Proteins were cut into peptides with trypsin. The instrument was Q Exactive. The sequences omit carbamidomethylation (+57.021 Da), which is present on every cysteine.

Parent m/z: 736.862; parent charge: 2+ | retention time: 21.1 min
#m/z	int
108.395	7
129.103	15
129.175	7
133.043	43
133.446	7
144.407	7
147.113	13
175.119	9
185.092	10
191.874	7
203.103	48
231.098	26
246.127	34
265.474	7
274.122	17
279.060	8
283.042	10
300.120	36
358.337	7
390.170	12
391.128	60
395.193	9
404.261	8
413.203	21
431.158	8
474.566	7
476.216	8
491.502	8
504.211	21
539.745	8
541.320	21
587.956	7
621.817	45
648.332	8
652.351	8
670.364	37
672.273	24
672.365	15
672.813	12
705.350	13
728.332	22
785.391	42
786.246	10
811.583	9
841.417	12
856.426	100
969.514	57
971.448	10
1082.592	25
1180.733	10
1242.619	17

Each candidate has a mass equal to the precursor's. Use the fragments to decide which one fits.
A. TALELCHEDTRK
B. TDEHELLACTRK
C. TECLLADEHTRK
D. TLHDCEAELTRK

Best fit: C
How many b and y ions does each candidate match? 5 for A, 2 for B, 13 for C and 2 for D.

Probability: 0.99
Fragment annotation:
129.103  y1-H2O
133.043  imm(C(cam))
147.113  y1
203.103  a2
231.098  b2
246.127  internal-CL-CO
274.122  internal-CL
391.128  b3
404.261  y3
476.216  a4
504.211  b4
541.320  y4
621.817  y10++
652.351  y5-H2O
670.364  y5
785.391  y6
856.426  y7
969.514  y8
1082.592  y9
1242.619  y10